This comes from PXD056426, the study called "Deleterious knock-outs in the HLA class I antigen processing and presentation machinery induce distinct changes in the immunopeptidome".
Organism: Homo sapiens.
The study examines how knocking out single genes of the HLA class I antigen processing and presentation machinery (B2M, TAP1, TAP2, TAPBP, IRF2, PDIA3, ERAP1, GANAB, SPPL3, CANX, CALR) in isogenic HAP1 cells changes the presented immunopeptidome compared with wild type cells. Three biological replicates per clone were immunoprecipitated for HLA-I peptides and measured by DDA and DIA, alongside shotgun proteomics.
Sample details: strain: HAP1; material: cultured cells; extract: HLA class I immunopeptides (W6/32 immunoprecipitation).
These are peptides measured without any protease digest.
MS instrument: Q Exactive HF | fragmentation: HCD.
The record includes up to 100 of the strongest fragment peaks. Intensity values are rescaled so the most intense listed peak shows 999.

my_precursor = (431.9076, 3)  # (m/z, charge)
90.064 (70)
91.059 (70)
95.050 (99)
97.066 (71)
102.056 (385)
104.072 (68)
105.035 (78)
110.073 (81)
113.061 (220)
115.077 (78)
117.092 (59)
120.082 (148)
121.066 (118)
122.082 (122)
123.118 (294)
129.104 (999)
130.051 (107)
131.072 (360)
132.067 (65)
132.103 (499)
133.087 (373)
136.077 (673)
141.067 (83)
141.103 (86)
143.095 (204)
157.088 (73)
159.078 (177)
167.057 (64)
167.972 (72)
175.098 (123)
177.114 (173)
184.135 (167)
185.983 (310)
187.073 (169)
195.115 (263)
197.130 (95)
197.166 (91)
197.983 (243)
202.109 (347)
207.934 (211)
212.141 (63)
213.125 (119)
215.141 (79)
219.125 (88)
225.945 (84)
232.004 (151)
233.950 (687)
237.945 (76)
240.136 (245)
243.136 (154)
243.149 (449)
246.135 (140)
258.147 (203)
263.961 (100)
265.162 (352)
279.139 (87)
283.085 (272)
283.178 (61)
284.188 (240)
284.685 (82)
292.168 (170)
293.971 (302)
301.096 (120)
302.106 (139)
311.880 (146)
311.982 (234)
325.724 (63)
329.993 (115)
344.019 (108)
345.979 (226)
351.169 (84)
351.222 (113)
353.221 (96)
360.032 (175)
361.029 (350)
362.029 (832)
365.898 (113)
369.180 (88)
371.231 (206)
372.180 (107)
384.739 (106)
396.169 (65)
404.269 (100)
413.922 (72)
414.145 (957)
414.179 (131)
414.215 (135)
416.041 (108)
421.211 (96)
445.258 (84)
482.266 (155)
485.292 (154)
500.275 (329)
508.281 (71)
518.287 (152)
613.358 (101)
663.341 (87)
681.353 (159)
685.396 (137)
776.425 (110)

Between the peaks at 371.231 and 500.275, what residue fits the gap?
Gap of 129.044 observed, consistent with residue mass 129.043 for glutamate (E).

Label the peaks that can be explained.
132.103: y1 +L, 518.287: y4 +KEE, 681.353: y5 +Y, 258.147: b2 +KE, 371.231: b3 +L, 500.275: b4 +E, 613.358: b5 +L, 776.425: b6 +Y, 243.136: y2-H2O, 372.180: y3-H2O, 663.341: y5-H2O, 240.136: b2-H2O, 121.066: b2-NH3++, 353.221: b3-H2O, 177.114: b3-H2O++, 482.266: b4-H2O, 508.281: b8-H2O++, 102.056: E immonium, 136.077: Y immonium

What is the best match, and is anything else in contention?
KELELYKEEL
Match confidence: firm

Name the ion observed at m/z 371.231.
m/z 371.231 is labelled b3, which refers to the first 3 residues (KEL), charge 1+.